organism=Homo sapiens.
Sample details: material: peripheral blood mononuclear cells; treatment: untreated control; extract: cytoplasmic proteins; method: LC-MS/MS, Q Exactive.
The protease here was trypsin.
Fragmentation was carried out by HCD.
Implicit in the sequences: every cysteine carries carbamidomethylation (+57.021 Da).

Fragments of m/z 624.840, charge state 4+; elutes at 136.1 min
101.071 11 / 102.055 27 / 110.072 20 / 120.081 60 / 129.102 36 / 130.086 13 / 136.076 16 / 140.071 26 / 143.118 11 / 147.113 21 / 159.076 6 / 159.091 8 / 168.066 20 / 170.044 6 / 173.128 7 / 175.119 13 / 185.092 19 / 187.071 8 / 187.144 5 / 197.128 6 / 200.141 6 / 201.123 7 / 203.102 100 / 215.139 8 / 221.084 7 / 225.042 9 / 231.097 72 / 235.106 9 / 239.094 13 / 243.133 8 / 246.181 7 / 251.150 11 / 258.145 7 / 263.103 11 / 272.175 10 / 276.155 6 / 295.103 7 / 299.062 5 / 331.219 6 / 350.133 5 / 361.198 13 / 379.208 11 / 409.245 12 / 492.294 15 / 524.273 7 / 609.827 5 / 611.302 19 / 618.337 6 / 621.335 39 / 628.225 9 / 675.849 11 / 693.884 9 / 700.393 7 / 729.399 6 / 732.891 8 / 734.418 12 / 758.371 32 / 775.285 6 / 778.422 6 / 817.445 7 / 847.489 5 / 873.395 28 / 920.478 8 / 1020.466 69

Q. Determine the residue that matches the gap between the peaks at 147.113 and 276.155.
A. Delta = 129.042; match: glutamate (E) (residue mass 129.043).

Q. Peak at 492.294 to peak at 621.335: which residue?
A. Taking the difference yields 129.041, in agreement with glutamate (E), residue mass 129.043.

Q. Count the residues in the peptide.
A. Residue count: 21.

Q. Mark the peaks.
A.
mz,ion
147.11,y(1)+ +K
276.16,y(2)+ +E
847.49,y(7)+
618.34,y(10)++ +QM(+15.99)I
675.85,y(11)++ +D
817.45,y(14)++ +GLI
251.15,b(2)+ +HL
379.21,b(3)+ +Q
492.29,b(4)+ +I
621.34,b(5)+ +E
734.42,b(6)+ +I
920.48,b(8)+ +EG
129.10,y(1)-H2O+
130.09,y(1)-NH3+
258.15,y(2)-H2O+
609.83,y(10)-NH3++
361.20,b(3)-H2O+
101.07,immonium Q
102.06,immonium E
110.07,immonium H

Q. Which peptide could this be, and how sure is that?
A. HLQIEIEGLIDQM(+15.99)IDKTKVEK
How sure: secure, 99%